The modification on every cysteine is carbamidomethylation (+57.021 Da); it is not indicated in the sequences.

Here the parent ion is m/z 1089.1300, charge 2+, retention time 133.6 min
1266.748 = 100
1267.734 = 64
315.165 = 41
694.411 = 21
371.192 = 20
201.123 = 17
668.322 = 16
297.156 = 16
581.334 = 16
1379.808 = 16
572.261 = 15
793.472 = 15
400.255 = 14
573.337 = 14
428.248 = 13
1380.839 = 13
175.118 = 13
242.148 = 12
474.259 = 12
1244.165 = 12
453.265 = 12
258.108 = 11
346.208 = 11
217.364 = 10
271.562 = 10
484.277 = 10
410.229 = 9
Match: ISNIQEILPLLEQIVQAGAK
How sure: 90%
Calculated mass: 2176.2467 Da | Cleavages seen: 8 of 19 | Residues whose order the peaks leave open: I1-S2, Q5-I7, P9-I14, A17-K20
Ions assigned: y12 at 1266.748, b3 at 315.165, internal-PLLEQI at 694.411, internal-IQE at 371.192, b2 at 201.123, b6-17 at 668.322, b3-18 at 297.156, y13 at 1379.808, a4 at 400.255, y6 at 573.337, b4 at 428.248, internal-IQ at 242.148, y5 at 474.259, internal-QE at 258.108, y4 at 346.208, internal-IQEI at 484.277

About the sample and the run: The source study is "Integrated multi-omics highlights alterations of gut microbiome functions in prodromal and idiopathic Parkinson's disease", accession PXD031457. Multi-omics study (metagenomics, metatranscriptomics, metabolomics and metaproteomics) of fecal microbiomes from people with Parkinson's disease, people with idiopathic REM sleep behaviour disorder (a prodrome of Parkinson's disease) and healthy controls. These runs are label-free metaproteomics of stool samples, aimed at functional differences of the gut microbiome between the groups. The sample: organism: human gut metagenome; material: feces. Protease: trypsin. Instrument for these spectra: Q Exactive HF.